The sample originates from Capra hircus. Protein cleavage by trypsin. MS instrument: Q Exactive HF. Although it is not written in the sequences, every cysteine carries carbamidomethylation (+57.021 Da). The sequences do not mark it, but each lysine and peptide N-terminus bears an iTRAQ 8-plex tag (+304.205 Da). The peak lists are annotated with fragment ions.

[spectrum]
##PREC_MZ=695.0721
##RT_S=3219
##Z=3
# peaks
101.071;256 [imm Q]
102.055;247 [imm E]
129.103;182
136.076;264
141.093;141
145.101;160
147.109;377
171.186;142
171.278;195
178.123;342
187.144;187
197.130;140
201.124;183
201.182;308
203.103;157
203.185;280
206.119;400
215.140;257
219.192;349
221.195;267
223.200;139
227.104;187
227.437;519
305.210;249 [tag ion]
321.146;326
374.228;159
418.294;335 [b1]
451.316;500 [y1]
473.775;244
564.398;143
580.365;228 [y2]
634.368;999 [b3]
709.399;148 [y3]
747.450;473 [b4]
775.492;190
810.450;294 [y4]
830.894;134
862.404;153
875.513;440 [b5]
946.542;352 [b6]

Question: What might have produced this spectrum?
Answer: LSEIQALTLTEEK
Estimated confidence: 0.99
Alternatives: n/a

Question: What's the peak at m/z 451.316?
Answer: The ion at m/z 451.316 is y1, corresponding to the last residue (K), charge 1+.

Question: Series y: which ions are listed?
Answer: y1, y2, y3 and y4.

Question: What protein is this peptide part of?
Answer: Protein arginine methyltransferase NDUFAF7 (NDUFAF7, A0A452FZV4), residues 161 to 173 (other genes whose proteins hold it: 4).

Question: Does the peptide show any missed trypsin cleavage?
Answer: It has none.